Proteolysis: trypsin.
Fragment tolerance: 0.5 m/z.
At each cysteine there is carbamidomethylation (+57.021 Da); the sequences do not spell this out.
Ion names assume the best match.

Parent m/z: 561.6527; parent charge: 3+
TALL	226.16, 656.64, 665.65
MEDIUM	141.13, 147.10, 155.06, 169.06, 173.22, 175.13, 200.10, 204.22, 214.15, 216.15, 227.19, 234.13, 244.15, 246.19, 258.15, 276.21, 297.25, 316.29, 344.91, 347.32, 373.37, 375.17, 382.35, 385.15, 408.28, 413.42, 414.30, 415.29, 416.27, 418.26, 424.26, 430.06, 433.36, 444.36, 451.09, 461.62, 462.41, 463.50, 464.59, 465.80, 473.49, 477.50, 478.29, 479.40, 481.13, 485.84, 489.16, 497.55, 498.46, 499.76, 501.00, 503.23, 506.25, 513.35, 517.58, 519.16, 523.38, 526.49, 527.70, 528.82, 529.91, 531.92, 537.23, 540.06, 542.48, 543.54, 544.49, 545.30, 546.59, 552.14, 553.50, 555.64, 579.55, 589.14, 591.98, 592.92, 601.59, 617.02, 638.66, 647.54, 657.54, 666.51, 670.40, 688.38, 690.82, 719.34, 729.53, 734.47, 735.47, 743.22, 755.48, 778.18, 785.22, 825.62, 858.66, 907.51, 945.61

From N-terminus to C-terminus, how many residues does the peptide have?
17 residues long.

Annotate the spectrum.
147.10 [y1 +K], 276.21 [y2 +E], 375.17 [y3 +V], 503.23 [y4 +K], 688.38 [y6 +KG], 858.66 [y8 +GL], 945.61 [y9 +S], 473.49 [y9 2+], 617.02 [y12 2+ +GTE], 665.65 [y13 2+ +P], 729.53 [y14 2+ +K], 778.18 [y15 2+ +P], 226.16 [b3 +GAP], 413.42 [b9 2+], 498.46 [b11 2+ +GL], 258.15 [y2-H2O], 670.40 [y6-H2O], 656.64 [y13-H2O 2+]

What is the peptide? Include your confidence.
* GAPKPGTESGLKGKVEK | near certain, 99%

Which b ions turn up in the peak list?
b3, b9 and b11.

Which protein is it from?
Leucine zipper protein 1 (Luzp1, Q8R4U7), residues 491 to 507; it is shared, with other genes numbering 1.

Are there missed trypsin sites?
Cleavage did not occur after K12 and K14; the total is 2.